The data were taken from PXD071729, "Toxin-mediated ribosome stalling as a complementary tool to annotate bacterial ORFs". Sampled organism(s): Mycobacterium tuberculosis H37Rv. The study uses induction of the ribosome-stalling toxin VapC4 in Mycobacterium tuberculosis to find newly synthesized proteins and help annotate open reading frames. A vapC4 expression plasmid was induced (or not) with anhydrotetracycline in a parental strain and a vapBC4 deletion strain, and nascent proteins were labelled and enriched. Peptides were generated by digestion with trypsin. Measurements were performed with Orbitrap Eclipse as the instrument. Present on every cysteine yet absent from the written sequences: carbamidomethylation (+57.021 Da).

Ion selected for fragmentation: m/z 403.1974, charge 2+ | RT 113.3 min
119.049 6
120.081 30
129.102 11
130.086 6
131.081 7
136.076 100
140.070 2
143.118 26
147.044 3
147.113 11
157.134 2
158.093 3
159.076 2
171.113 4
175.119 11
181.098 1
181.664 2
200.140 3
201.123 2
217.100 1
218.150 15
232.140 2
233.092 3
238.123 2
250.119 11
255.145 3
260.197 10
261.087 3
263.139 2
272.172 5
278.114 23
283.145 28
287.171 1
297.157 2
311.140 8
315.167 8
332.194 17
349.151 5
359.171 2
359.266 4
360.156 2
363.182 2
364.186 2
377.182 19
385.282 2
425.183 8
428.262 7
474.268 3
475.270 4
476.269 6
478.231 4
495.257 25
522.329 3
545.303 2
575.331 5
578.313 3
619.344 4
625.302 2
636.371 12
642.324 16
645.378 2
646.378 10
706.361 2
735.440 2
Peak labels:
* 175.119 = y1 +R
* 474.268 = y4 +LAD
* 545.303 = y5 +A
* 261.087 = b2 +(ac)-M(ox)A
* 158.093 = y1-NH3
* 233.092 = a2
First choice: (ac)-M(ox)AALADR
Est. probability: 0.90
Other candidates: none
Modified residues: acetylation on the N-terminus and oxidation on M1
Molecular formula: C32H56N10O12S
Monoisotopic mass: 804.3800 Da
Precursor error: +0.3 ppm
Matched intensity: 5%
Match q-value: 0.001
Taxon: Mycobacterium tuberculosis
Precursor neutral mass: 804.380 Da